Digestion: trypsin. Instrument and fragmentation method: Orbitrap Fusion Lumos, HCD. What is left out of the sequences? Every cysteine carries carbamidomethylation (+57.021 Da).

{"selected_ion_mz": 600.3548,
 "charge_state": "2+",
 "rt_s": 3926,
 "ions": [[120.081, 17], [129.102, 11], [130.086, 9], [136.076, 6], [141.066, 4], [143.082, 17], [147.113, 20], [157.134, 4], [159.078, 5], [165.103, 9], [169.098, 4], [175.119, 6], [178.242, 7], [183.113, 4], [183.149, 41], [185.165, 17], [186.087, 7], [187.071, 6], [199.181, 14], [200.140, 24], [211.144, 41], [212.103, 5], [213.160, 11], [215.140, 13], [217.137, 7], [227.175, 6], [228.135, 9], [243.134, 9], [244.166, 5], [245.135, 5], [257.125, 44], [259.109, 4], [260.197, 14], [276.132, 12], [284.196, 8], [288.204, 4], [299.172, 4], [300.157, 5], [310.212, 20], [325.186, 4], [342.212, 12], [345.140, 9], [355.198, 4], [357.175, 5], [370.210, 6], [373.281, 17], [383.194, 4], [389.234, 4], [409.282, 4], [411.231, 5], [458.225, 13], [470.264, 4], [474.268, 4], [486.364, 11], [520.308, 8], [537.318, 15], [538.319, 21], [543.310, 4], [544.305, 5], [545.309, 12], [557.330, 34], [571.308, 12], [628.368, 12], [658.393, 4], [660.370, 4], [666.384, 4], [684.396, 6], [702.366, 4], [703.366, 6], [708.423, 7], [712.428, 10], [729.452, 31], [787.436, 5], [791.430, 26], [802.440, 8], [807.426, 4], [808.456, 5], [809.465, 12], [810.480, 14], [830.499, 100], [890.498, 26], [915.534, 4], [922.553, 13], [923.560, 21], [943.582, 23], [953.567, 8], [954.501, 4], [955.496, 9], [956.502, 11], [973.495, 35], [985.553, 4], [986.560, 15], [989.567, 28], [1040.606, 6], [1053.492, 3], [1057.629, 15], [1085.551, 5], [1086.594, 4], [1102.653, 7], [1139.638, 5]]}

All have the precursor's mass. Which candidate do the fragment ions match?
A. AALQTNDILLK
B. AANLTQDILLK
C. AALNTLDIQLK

Option B.

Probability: 0.99
Explained peaks: 129.102 y1-H2O | 130.086 y1-NH3 | 143.082 b2 | 147.113 y1 | 257.125 b3 | 260.197 y2 | 299.172 internal-ANL | 342.212 a4 | 345.140 internal-TQD | 357.175 internal-QDI | 370.210 b4 | 373.281 y3 | 458.225 internal-LTQD | 470.264 internal-QDIL | 486.364 y4 | 520.308 y9-H2O(2+) | 712.428 y6-NH3 | 729.452 y6 | 830.499 y7 | 943.582 y8 | 1040.606 y9-NH3 | 1057.629 y9